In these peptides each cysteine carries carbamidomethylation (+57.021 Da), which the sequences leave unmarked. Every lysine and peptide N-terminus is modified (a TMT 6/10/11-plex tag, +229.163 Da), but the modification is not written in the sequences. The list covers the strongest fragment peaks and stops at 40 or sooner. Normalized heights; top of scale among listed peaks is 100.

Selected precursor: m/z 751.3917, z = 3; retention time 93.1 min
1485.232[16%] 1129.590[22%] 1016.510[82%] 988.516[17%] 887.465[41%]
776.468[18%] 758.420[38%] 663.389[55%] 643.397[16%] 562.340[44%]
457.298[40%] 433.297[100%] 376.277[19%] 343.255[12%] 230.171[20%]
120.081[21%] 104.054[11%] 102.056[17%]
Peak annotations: 102.056 imm. E, 104.054 imm. M, 230.171 tag ion, 343.255 b1+, 376.277 y1+, 433.297 y2+, 457.298 b2+, 562.340 y3+, 643.397 b4+, 663.389 y4+, 758.420 b5+, 776.468 y5+, 887.465 b6+, 988.516 a7+, 1016.510 b7+, 1129.590 b8+
Assignment: LNVSDEELESMLTEGK, probability 99%
Chemical formula: C90[13C]8H164N20[15N]2O35S; Matched intensity: 94%; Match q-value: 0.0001; Protein: Myosin light chain 2 Mlc2a (myl7, Q801M3); Position in protein: 63-78; Taxon: Danio rerio

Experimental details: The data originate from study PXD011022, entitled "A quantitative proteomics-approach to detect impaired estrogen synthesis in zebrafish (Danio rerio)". In terms of species, the sample is from Danio rerio. Tissue homogenized in urea/thiourea/CHAPS/TEAB; TCEP reduction, iodoacetamide alkylation, overnight trypsin digestion; TMT-6plex labelling and pooling; nanoLC gradient 5–95% acetonitrile, data-dependent acquisition on Q Exactive. Proteins were digested with trypsin. Measurements were performed with Q Exactive as the instrument.